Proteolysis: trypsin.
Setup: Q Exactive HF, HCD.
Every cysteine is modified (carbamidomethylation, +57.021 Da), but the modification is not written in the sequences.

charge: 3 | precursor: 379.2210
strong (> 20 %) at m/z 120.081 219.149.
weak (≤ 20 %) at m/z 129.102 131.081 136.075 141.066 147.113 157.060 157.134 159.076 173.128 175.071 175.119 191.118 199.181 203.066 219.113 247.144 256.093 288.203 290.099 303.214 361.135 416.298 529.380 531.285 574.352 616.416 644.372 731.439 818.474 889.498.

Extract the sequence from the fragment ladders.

With a charge of 3+, the precursor at m/z 379.2210 amounts to 1134.641 Da as a neutral molecule.

Start at 19.018 (water plus a proton) and follow the y series from the C-terminus:
y1 175.119: +156.101 = R
y2 303.214: +128.095 = K
y3 416.298: +113.084 = L/I
y4 529.380: +113.082 = L/I
y5 616.416: +87.036 = S
y6 731.439: +115.023 = D
y7 818.474: +87.035 = S
y8 889.498: +71.024 = A
What is left from the last y ion to MH+: 246.15 = maybe F + V; order not shown

Together the steps give [gap 246.15]ASDSLLKR, with each open stretch written as its mass. Any L could be I.

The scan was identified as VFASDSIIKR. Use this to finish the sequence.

246.15: VF, 246.137 by calculation
Its calculated mass is 1134.640 Da, and the precursor gives 1134.641.

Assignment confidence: 99%
What each peak is:
imm. F	120.08
AS-CO internal	131.08
AS-H2O internal	141.07
AS internal	159.08
SD-CO internal	175.07
y1+	175.12
FA-CO internal	191.12
SD internal	203.07
FA internal	219.11
a2+	219.15
b2+	247.14
SDS internal	290.10
y2+	303.21
ASDS internal	361.14
y3+	416.30
y4+	529.38
y5+	616.42
y6+	731.44
y7+	818.47
y8+	889.50